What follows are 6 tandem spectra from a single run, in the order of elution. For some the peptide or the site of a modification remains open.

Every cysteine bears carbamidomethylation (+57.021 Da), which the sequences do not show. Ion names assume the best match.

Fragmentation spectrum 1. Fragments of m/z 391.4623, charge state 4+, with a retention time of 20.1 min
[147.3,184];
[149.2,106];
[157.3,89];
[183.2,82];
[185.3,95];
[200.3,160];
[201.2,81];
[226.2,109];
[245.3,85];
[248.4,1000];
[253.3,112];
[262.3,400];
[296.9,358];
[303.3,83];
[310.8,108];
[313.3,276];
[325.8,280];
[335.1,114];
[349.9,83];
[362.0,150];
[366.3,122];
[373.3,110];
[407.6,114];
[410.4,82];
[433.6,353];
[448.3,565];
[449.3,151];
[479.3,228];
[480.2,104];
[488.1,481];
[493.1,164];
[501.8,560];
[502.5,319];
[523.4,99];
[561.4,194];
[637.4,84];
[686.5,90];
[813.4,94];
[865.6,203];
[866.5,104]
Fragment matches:
147.3: y1 +K
262.3: y2 +D
448.3: y4 +GE
561.4: y5 +L
349.9: y6^2 +H
813.4: y7 +D
407.6: y7^2
185.3: b1 +[+27.9949]-R
313.3: b2 +K
410.4: b3 +P
523.4: b4 +L
637.4: b5 +N
865.6: b7 +ID
433.6: b7^2
501.8: b8^2 +H
373.3: y3-H2O
449.3: y4+i
866.5: b7+i
Call: [+27.9949]-RKPLNIDHLGEDK (80%) or RK[+27.9949]PLNIDHLGEDK (5%)
The peaks do not settle the modification site.
Protein match: Troponin T, fast skeletal muscle (TNNT3, P45378)
Protein positions: 194-206
Organism: Homo sapiens

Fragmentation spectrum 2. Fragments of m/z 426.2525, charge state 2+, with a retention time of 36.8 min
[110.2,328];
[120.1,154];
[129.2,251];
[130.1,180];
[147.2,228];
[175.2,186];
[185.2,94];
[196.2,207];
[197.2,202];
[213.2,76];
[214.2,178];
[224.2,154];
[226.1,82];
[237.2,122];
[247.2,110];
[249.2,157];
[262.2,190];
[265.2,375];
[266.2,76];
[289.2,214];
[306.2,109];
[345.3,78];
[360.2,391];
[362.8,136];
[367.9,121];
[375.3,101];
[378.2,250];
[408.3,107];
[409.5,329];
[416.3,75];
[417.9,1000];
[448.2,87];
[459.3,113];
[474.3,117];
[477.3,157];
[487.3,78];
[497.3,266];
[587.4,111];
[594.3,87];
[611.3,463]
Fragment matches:
147.2: y1 +K
262.2: y2 +D
375.3: y3 +I
474.3: y4 +V
587.4: y5 +I
362.8: y6^2 +H
265.2: b2 +[+27.9949]-VH
378.2: b3 +I
477.3: b4 +V
129.2: y1-H2O
247.2: b2-H2O
360.2: b3-H2O
459.3: b4-H2O
237.2: a2
110.2: imm. H
Call: [+27.9949]-VHIVIDK (85%)
Bonds covered: 6 of 6
Protein match: Titin (TTN, Q8WZ42)
Protein positions: 2401-2407
Organism: Homo sapiens

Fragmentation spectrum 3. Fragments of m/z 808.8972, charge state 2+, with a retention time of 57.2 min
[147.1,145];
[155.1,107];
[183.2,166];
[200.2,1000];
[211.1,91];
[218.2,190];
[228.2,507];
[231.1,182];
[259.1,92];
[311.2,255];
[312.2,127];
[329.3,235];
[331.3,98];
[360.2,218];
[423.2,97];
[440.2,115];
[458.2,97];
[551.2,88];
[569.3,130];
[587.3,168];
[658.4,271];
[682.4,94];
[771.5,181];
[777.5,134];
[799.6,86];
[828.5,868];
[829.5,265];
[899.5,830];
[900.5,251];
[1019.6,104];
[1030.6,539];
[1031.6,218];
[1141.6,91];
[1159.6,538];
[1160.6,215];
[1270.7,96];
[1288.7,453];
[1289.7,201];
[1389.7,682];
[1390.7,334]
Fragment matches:
147.1: y1 +K
218.2: y2 +A
331.3: y3 +I
658.4: y6 +D[-18.0106]ET
771.5: y7 +L
828.5: y8 +G
899.5: y9 +A
1030.6: y10 +M
1159.6: y11 +E
1288.7: y12 +E
1389.7: y13 +T
228.2: b2 +NL
329.3: b3 +T
458.2: b4 +E
587.3: b5 +E
1141.6: y11-H2O
1270.7: y12-H2O
211.1: b2-NH3
311.2: b3-H2O
440.2: b4-H2O
569.3: b5-H2O
200.2: a2
829.5: y8+i
900.5: y9+i
1031.6: y10+i
1160.6: y11+i
1289.7: y12+i
1390.7: y13+i
Call: NLTEEMAGLD[-18.0106]ETIAK (45%) or NLTEEMAGLDET[-18.0106]IAK (25%) or NLTEEMAGLDE[-18.0106]TIAK (15%)
The peaks do not settle the modification site.

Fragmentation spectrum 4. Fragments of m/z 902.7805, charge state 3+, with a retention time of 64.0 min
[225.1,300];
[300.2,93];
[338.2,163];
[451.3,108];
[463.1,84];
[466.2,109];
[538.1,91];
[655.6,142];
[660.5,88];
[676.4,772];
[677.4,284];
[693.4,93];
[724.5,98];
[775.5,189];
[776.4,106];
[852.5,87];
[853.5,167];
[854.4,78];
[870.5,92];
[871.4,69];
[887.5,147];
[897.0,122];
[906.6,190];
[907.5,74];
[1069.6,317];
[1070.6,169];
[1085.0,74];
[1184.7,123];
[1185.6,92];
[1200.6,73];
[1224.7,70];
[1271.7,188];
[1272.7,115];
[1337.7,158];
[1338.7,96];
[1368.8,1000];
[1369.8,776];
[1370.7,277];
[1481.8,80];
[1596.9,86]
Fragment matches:
466.2: y4
676.4: y6 +PI
775.5: y7 +V
906.6: y8 +M
1069.6: y9 +Y
1184.7: y10 +D
1271.7: y11 +S
1368.8: y12 +P
1481.8: y13 +L
1085.0: y19^2
225.1: b2 +HS
338.2: b3 +L
451.3: b4 +L
724.5: b7 +SGE
853.5: b8 +E
1224.7: b11 +KEN
1337.7: b12 +L
660.5: b12-H2O^2
677.4: y6+i
776.4: y7+i
854.4: b8+i
907.5: y8+i
1070.6: y9+i
1185.6: y10+i
1272.7: y11+i
1338.7: b12+i
1369.8: y12+i
Call: HSLLSGEEKENLPSDYMVPIFSGR with an M+1 precursor (85%)
Bonds covered: 15 of 23
Protein match: Myomesin-1 (MYOM1, P52179)
Protein positions: 121-144
Organism: Homo sapiens

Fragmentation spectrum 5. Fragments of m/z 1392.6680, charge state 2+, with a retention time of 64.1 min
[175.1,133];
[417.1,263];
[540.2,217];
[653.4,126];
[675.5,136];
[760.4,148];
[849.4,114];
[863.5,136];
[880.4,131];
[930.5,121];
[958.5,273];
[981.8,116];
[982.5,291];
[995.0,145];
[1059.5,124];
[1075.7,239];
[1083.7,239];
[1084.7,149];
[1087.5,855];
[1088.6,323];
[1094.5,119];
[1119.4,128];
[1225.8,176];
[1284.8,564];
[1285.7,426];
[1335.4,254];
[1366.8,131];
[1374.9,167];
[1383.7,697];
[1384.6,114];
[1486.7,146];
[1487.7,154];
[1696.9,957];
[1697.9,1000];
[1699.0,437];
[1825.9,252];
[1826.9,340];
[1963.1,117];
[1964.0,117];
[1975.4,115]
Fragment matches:
540.2: y4
760.4: y6 +GY
1083.7: y9 +PIL
1284.8: y12 +GGS
1486.7: y14 +SD
1696.9: y16 +PL
849.4: y16^2
1825.9: y17 +E
1963.1: y18 +H
1225.8: y22^2
958.5: b8
1087.5: b9 +E
417.1: b4-H2O
1366.8: b12-H2O
930.5: a8
1059.5: a9
175.1: y1 or a2
1084.7: y9+i
1088.6: b9+i
1285.7: y12+i
1487.7: y14+i
1697.9: y16+i
1826.9: y17+i
1964.0: y18+i
Call: DSMTISWHEPLSDGGSPILGYHVER with an M+1 precursor (90%)
Bonds covered: 9 of 24
Protein match: Titin (TTN, Q8WZ42)
Protein positions: 22200-22224
Organism: Homo sapiens

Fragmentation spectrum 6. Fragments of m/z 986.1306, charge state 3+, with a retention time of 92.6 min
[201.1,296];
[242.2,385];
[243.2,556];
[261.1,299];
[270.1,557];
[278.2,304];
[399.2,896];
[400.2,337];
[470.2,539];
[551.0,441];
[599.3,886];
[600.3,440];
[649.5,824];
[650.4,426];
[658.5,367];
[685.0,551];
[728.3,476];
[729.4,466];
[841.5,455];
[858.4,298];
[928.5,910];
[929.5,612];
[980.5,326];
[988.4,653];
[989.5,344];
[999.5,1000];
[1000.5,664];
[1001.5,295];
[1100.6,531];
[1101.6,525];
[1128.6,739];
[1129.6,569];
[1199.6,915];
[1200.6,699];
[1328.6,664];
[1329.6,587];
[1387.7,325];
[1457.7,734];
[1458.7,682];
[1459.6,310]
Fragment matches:
728.3: y6
841.5: y7 +L
928.5: y8 +S
999.5: y9 +A
1128.6: y10 +E
1199.6: y11 +A
1328.6: y12 +E
1457.7: y13 +E
270.1: b2 +[+27.9949]-QL
399.2: b3 +E
470.2: b4 +A
858.4: b7 +EKM
1100.6: b9 +EL
551.0: b9^2
658.5: b11^2 +QS
242.2: a2
599.3: y5 or b5
980.5: precursor-H2O^3
400.2: b3+i
929.5: y8+i
1000.5: y9+i
1129.6: y10+i
1200.6: y11+i
1329.6: y12+i
1458.7: y13+i
Call: [+27.9949]-QLEAEKMELQSALEEAEASLEHEEGK (90%)
Bonds covered: 14 of 25
Protein match: Myosin-7 (MYH7, P12883)
Protein positions: 1532-1557
Organism: Homo sapiens

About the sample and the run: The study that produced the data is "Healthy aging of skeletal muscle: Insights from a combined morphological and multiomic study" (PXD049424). Taxon: Homo sapiens. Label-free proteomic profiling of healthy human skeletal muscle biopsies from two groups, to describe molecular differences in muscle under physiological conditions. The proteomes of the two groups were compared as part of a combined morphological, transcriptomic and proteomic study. Experimental condition: material: skeletal muscle biopsy; clinical group: healthy (no neuromuscular disorder); extract: whole tissue protein lysate, tryptic digest. Enzyme used for proteolysis: trypsin. Fragment spectra were generated by HCD and measured on Orbitrap Fusion Lumos. Fragment tolerance: 0.5 m/z.